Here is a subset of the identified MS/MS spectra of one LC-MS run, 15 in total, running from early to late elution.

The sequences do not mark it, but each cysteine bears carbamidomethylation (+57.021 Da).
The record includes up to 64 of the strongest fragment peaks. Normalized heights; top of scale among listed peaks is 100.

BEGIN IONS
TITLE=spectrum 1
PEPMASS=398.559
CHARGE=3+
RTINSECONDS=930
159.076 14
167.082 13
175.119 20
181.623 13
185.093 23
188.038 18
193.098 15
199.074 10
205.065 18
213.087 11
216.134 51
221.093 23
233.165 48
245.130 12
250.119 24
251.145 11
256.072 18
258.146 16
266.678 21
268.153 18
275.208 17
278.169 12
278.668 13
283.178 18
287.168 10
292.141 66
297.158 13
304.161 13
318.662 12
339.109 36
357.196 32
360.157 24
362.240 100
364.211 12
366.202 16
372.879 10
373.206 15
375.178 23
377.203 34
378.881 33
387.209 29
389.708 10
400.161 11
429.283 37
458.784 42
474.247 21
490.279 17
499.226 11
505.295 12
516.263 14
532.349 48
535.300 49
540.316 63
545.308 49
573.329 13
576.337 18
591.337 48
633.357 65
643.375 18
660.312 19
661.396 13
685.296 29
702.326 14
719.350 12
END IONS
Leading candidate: NYRVEGISKK, probability 0.99
Bonds covered: 7 of 9
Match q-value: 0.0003
Interpreted peaks: {"y(3)++": 181.623, "a(2)": 250.119, "int GIS": 258.146, "y(5)++": 266.678, "y(2)": 275.208, "y(3)": 362.240, "y(8)++": 458.784, "b(4)-NH3": 516.263, "y(5)": 532.349, "y(9)++": 540.316, "y(6)-H2O": 643.375, "y(6)": 661.396, "b(6)-NH3": 702.326, "b(6)": 719.350}

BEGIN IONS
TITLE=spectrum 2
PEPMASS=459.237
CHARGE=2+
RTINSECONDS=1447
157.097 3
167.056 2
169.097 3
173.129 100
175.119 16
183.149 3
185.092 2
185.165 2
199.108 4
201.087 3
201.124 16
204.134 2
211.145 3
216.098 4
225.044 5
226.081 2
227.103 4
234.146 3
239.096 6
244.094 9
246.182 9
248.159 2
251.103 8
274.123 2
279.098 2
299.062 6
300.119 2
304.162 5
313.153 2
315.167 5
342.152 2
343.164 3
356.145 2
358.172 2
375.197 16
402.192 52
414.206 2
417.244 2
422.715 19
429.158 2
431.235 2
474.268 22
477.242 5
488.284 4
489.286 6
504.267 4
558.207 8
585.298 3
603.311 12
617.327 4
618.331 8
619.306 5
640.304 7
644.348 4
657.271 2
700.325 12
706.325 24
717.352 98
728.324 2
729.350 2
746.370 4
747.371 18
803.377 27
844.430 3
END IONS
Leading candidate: SINEVAER, probability 0.99
Bonds covered: 6 of 7
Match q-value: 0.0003
Interpreted peaks: {"a(2)": 173.129, "y(1)": 175.119, "int AE": 201.087, "b(2)": 201.124, "int NE-CO": 216.098, "int NE-H2O": 226.081, "int NE": 244.094, "y(2)": 304.162, "b(3)": 315.167, "int NEV": 343.164, "y(3)-NH3": 358.172, "y(3)": 375.197, "y(4)": 474.268, "y(5)-H2O": 585.298, "y(5)": 603.311, "y(6)-NH3": 700.325, "y(6)": 717.352}
Probably co-isolated: APEEAIER (2+, m/z 457.73): b(2) 169.097, y(3) 417.244, y(4) 488.284, y(5) 617.327, y(6) 746.370

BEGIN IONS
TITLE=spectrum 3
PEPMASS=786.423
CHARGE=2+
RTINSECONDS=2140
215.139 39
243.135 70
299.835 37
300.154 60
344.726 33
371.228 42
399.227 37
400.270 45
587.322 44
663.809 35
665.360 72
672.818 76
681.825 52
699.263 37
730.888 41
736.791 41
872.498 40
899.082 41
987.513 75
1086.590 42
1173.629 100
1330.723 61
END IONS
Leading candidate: IEGVSVDAESGKPRK, probability 0.99
Bonds covered: 7 of 14
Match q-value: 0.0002
Interpreted peaks: {"a(2)": 215.139, "b(2)": 243.135, "b(3)": 300.154, "a(4)": 371.228, "b(4)": 399.227, "y(3)": 400.270, "y(11)++": 587.322, "y(13)++": 665.360, "y(8)": 872.498, "y(9)": 987.513, "y(10)": 1086.590, "y(11)": 1173.629}

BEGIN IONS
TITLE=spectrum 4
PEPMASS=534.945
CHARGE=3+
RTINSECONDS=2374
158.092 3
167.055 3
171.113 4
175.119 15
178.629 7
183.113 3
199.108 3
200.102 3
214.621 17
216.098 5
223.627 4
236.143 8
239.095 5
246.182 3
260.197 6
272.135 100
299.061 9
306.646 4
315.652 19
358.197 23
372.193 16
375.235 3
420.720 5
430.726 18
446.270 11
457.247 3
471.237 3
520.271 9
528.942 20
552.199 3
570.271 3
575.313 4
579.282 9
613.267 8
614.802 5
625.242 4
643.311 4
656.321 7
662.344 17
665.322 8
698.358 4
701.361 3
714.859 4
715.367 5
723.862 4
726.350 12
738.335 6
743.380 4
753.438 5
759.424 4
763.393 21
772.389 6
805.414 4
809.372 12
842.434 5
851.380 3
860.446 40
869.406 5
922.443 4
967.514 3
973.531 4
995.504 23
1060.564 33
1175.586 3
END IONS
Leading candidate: RRDDSLPTSEATVR, probability 0.99
Bonds covered: 12 of 13
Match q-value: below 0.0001
Interpreted peaks: {"y(1)-NH3": 158.092, "int PT-CO": 171.113, "y(1)": 175.119, "int PT": 199.108, "b(3)++": 214.621, "b(4)++": 272.135, "b(5)-H2O++": 306.646, "b(5)++": 315.652, "b(6)++": 372.193, "y(3)": 375.235, "b(7)++": 420.720, "y(8)++": 430.726, "y(4)": 446.270, "parent-H2O+++": 528.942, "b(10)-H2O++": 570.271, "y(5)": 575.313, "b(10)++": 579.282, "b(5)-NH3": 613.267, "b(11)++": 614.802, "b(12)-H2O++": 656.321, "y(6)": 662.344, "b(12)++": 665.322, "b(13)++": 714.859, "b(13)++ 13C": 715.367, "y(13)++": 723.862, "b(6)-NH3": 726.350, "b(6)": 743.380, "y(7)": 763.393, "y(8)-H2O": 842.434, "y(8)": 860.446, "y(9)": 973.531, "y(10)": 1060.564, "y(11)": 1175.586}

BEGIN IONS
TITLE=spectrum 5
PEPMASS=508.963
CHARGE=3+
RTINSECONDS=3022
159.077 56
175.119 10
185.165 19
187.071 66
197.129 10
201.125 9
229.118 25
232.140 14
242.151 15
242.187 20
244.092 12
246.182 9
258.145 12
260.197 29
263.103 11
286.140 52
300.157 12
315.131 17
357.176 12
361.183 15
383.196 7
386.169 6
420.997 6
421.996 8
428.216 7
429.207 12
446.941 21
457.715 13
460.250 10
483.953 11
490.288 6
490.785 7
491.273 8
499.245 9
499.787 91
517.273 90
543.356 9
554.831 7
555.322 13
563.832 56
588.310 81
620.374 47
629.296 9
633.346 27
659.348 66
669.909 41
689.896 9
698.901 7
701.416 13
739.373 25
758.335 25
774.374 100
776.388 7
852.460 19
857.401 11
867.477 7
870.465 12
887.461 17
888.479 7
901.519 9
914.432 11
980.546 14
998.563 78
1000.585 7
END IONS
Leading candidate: GEVLKPINREELK, probability 0.99
Bonds covered: 5 of 12
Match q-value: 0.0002
Interpreted peaks: {"a(2)": 159.077, "b(2)": 187.071, "int EV-CO": 201.125, "int EV": 229.118, "y(2)-H2O": 242.187, "a(3)": 258.145, "y(2)": 260.197, "b(3)": 286.140, "y(11)+++": 446.941, "y(8)-H2O++": 490.785, "y(8)-NH3++": 491.273, "y(8)++": 499.787, "y(9)-H2O++": 554.831, "y(9)-NH3++": 555.322, "y(9)++": 563.832, "y(10)++": 620.374, "b(11)++": 633.346, "y(11)++": 669.909, "int PINREE": 739.373, "y(8)-H2O": 980.546, "y(8)": 998.563}
Probably co-isolated: GALDAAGVEGR (2+, m/z 508.26): y(1) 175.119, y(2) 232.140, b(3) 242.151, b(4) 357.176, y(3) 361.183, b(5) 428.216, y(4) 460.250, y(5) 517.273, y(6) 588.310, y(7) 659.348, y(8) 774.374, y(9) 887.461

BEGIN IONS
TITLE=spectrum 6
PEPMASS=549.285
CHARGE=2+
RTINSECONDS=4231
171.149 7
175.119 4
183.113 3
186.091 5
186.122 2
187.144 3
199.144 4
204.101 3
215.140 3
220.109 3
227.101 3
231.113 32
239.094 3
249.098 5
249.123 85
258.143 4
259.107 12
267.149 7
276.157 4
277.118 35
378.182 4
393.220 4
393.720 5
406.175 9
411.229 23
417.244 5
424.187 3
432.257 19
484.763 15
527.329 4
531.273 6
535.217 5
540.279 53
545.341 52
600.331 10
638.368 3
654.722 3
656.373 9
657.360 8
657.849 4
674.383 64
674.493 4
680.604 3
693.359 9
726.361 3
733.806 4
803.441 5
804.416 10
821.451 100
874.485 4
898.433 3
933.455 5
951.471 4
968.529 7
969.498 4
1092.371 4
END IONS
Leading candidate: EFFELREK, probability 0.99
Bonds covered: 6 of 7
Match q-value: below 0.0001
Interpreted peaks: {"a(2)": 249.123, "y(2)-H2O": 258.143, "b(2)-H2O": 259.107, "y(2)": 276.157, "b(2)": 277.118, "b(3)-H2O": 406.175, "y(6)++": 411.229, "b(3)": 424.187, "y(3)": 432.257, "y(7)++": 484.763, "y(4)-H2O": 527.329, "b(4)-H2O": 535.217, "parent-H2O++": 540.279, "y(4)": 545.341, "y(5)-H2O": 656.373, "y(5)-NH3": 657.360, "y(5)": 674.383, "y(6)-H2O": 803.441, "y(6)": 821.451, "b(7)-H2O": 933.455, "y(7)": 968.529}

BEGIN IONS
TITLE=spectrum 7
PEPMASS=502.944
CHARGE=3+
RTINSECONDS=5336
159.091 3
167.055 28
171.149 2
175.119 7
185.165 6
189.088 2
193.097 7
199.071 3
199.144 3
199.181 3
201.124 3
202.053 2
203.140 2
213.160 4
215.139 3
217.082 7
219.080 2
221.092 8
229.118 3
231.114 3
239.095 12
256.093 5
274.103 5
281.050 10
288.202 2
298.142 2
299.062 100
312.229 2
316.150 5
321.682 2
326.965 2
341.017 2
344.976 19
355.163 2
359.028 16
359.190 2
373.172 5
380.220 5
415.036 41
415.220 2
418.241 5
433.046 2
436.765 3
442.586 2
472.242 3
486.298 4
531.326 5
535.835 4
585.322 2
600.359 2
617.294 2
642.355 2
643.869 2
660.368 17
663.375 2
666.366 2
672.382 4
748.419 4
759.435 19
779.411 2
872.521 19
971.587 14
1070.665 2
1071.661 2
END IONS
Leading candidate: YGSEVVLVEIKDR, probability 0.99
Bonds covered: 11 of 12
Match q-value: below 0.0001
Interpreted peaks: {"y(1)": 175.119, "a(2)": 193.097, "b(2)": 221.092, "int GSE-H2O": 256.093, "int GSE": 274.103, "int SEV-H2O": 298.142, "int VVL": 312.229, "int SEV": 316.150, "y(5)-H2O++": 321.682, "int GSEV": 373.172, "y(6)++": 380.220, "int SEVV": 415.220, "y(3)": 418.241, "y(7)++": 436.765, "y(8)++": 486.298, "y(4)": 531.326, "y(9)++": 535.835, "y(10)++": 600.359, "b(6)-H2O": 617.294, "y(5)-H2O": 642.355, "y(11)++": 643.869, "y(5)": 660.368, "y(12)-H2O++": 663.375, "y(12)++": 672.382, "y(6)": 759.435, "y(7)": 872.521, "y(8)": 971.587, "y(9)": 1070.665, "y(9) 13C": 1071.661}

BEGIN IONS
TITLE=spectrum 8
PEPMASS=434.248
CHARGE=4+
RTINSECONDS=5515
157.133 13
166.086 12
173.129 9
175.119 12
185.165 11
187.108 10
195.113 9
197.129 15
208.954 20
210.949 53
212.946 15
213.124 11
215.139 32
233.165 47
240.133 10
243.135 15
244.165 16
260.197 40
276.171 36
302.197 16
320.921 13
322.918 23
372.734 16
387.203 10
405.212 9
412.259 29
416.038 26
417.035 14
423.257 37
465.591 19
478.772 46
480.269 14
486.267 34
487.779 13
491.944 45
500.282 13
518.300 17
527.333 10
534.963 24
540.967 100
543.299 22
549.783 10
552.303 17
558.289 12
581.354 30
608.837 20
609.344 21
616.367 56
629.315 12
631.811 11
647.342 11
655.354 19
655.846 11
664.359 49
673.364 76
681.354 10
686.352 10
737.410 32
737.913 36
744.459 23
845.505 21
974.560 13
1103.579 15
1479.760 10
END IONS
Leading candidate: LFKELEETKEQVIK, probability 0.99
Bonds covered: 11 of 13
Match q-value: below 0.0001
Interpreted peaks: {"int EL-CO": 215.139, "a(2)": 233.165, "int EL": 243.135, "y(4)++": 244.165, "y(2)": 260.197, "int FK": 276.171, "y(6)++": 372.734, "int FKE-H2O": 387.203, "int FKE": 405.212, "y(7)++": 423.257, "y(8)-H2O++": 478.772, "y(8)++": 487.779, "y(12)+++": 491.944, "b(4)-H2O": 500.282, "b(4)": 518.300, "y(13)+++": 540.967, "y(9)-H2O++": 543.299, "y(9)++": 552.303, "y(10)++": 608.837, "y(10)++ 13C": 609.344, "y(5)": 616.367, "y(11)-H2O++": 664.359, "y(11)++": 673.364, "y(12)++": 737.410, "y(12)++ 13C": 737.913, "y(6)": 744.459, "y(7)": 845.505, "y(8)": 974.560, "y(9)": 1103.579}

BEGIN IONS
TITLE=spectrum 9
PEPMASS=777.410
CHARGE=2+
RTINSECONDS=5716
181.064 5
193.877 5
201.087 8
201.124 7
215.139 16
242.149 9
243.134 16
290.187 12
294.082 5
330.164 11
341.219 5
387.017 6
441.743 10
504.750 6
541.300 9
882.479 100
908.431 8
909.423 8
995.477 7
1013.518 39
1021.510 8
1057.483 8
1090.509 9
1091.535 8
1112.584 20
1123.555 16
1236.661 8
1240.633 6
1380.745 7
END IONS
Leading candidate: EALQVMPGGVNSPVR, probability 0.90
Bonds covered: 5 of 14
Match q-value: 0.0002
Interpreted peaks: {"b(2)": 201.087, "int LQ": 242.149, "int LQV": 341.219, "y(9)++": 441.743, "b(5)": 541.300, "y(9)": 882.479, "y(10)": 1013.518, "y(11)": 1112.584, "y(12)": 1240.633}

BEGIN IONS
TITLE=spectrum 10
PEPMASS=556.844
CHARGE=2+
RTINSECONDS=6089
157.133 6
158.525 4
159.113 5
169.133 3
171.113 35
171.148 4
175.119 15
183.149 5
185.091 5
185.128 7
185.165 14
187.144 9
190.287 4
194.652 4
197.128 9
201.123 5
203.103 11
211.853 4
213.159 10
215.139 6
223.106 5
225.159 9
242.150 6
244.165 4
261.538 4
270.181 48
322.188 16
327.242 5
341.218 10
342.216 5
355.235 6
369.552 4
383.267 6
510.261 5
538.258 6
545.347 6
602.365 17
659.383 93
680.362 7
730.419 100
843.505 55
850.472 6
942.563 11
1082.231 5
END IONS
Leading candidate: GIVLAGGGSLLR, probability 0.99
Bonds covered: 7 of 11
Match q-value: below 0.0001
Interpreted peaks: {"int LA-CO": 157.133, "b(2)": 171.113, "y(1)": 175.119, "int LA": 185.128, "int IV-CO": 185.165, "int SL": 201.123, "int IV": 213.159, "int LAG": 242.150, "b(3)": 270.181, "int VLAG": 341.218, "b(4)": 383.267, "y(5)": 545.347, "y(6)": 602.365, "y(7)": 659.383, "y(8)": 730.419, "y(9)": 843.505, "y(10)": 942.563}

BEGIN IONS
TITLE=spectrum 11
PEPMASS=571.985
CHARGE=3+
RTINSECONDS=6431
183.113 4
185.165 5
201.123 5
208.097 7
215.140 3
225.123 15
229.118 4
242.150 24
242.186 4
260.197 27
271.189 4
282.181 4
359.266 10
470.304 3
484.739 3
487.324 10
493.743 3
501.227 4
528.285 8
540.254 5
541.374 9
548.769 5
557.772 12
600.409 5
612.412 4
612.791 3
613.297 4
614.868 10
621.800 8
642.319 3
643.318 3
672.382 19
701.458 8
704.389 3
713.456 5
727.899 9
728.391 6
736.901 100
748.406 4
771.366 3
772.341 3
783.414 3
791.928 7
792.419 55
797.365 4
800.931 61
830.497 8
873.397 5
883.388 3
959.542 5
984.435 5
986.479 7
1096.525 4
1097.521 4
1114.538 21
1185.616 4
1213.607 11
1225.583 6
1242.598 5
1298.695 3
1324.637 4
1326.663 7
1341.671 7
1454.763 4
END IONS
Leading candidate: LQEDRIEETIQVLK, probability 0.99
Bonds covered: 12 of 13
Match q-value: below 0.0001
Interpreted peaks: {"int TI": 215.140, "b(2)-NH3": 225.123, "b(2)": 242.150, "y(2)-H2O": 242.186, "y(2)": 260.197, "y(3)": 359.266, "y(4)": 487.324, "b(9)-H2O++": 548.769, "b(9)++": 557.772, "y(5)": 600.409, "y(10)++": 614.868, "b(5)": 642.319, "y(11)++": 672.382, "y(6)": 701.458, "y(12)-H2O++": 727.899, "y(12)-NH3++": 728.391, "y(12)++": 736.901, "y(13)-H2O++": 791.928, "y(13)-NH3++": 792.419, "y(13)++": 800.931, "y(7)": 830.497, "y(8)": 959.542, "b(9)-H2O": 1096.525, "b(9)-NH3": 1097.521, "b(9)": 1114.538, "b(12)": 1454.763}

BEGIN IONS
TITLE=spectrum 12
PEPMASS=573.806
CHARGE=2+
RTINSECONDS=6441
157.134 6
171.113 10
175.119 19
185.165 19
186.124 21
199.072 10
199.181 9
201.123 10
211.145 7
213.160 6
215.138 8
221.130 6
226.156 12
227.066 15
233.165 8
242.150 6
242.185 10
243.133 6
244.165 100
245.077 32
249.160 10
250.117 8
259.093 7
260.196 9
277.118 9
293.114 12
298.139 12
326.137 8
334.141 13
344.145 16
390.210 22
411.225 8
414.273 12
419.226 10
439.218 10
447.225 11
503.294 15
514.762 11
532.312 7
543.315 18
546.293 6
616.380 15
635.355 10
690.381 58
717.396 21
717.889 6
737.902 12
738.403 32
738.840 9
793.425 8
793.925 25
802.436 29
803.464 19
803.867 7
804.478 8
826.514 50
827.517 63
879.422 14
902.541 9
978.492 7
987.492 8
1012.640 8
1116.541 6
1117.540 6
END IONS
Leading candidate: EDVIFEGIPK, probability 0.99
Bonds covered: 6 of 9
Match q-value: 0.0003
Interpreted peaks: {"y(2)-H2O": 226.156, "b(2)-H2O": 227.066, "y(2)": 244.165, "b(2)": 245.077, "b(3)-H2O": 326.137, "int FEG": 334.141, "b(3)": 344.145, "y(4)": 414.273, "b(4)-H2O": 439.218, "int IFEG": 447.225, "y(5)": 543.315, "y(6)": 690.381, "y(7)": 803.464, "y(8)": 902.541}
Probably co-isolated: LGLYEEGKPLILGSAR (3+, m/z 572.66): b(2) 171.113, y(1) 175.119, y(4) 390.210, y(5) 503.294, y(6) 616.380, y(8) 826.514

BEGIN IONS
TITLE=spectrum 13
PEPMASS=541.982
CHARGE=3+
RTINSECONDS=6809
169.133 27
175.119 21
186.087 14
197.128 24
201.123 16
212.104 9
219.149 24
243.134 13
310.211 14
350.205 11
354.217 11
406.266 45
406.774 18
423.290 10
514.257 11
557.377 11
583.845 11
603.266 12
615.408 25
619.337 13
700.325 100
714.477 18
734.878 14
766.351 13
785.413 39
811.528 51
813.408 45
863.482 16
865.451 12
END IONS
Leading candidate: RVEEEGLPVIILEK, probability 0.90
Bonds covered: 5 of 13
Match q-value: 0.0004
Interpreted peaks: {"int PV-CO": 169.133, "int PV": 197.128, "int LE": 243.134, "int LPV": 310.211, "y(7)++": 406.266, "b(4)": 514.257, "y(5)": 615.408, "b(6)": 700.325, "y(6)": 714.477, "a(7)": 785.413, "y(7)": 811.528, "b(7)": 813.408}

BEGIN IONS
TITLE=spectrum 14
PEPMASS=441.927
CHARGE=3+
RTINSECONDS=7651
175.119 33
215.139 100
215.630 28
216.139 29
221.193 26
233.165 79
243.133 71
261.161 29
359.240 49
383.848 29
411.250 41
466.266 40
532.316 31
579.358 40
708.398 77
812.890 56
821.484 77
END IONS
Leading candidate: FLEILELYRK, probability 0.90
Bonds covered: 4 of 9
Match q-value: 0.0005
Interpreted peaks: {"int LE-CO": 215.139, "a(2)": 233.165, "int LE": 243.133, "b(2)": 261.161, "y(6)++": 411.250, "y(8)++": 532.316, "y(4)": 579.358, "y(5)": 708.398, "y(6)": 821.484}

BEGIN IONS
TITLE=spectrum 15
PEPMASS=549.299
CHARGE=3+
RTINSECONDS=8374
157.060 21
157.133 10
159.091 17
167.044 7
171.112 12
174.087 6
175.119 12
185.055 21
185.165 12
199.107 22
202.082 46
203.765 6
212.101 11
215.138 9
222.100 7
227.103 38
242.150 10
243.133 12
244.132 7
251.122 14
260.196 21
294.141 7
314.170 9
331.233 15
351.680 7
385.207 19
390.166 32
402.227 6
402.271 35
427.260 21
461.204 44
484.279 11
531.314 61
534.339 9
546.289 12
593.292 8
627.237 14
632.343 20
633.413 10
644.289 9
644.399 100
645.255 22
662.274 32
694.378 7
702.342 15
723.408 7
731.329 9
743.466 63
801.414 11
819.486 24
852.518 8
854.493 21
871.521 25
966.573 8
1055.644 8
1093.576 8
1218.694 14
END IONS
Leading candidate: SNPEYALQVLEAALK, probability 0.99
Bonds covered: 10 of 14
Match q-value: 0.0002
Interpreted peaks: {"a(2)": 174.087, "b(2)-NH3": 185.055, "int PE-CO": 199.107, "b(2)": 202.082, "int NP": 212.101, "int LE-CO": 215.138, "int PE": 227.103, "int LQ": 242.150, "int LE": 243.133, "y(2)": 260.196, "int LEA": 314.170, "y(3)": 331.233, "int LEAA": 385.207, "int PEY": 390.166, "y(4)": 402.271, "y(8)-H2O++": 427.260, "int PEYA": 461.204, "y(5)": 531.314, "y(6)": 644.399, "b(6)-NH3": 645.255, "b(6)": 662.274, "int PEYALQ": 702.342, "y(7)": 743.466, "y(8)-NH3": 854.493, "y(8)": 871.521, "y(10)": 1055.644}

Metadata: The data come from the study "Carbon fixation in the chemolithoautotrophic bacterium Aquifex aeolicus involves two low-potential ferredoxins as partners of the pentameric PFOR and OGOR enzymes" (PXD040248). Sample from Aquifex aeolicus. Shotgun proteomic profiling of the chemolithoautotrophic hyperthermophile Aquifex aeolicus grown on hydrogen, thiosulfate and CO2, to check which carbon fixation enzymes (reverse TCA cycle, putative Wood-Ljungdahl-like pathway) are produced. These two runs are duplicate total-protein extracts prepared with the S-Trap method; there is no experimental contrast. The sample: strain: VF5; material: cells; medium: SME mineral medium with H2/CO2 and thiosulfate; time: late exponential phase; extract: soluble fraction. Protease: trypsin. How were the spectra acquired? On Q Exactive, using HCD.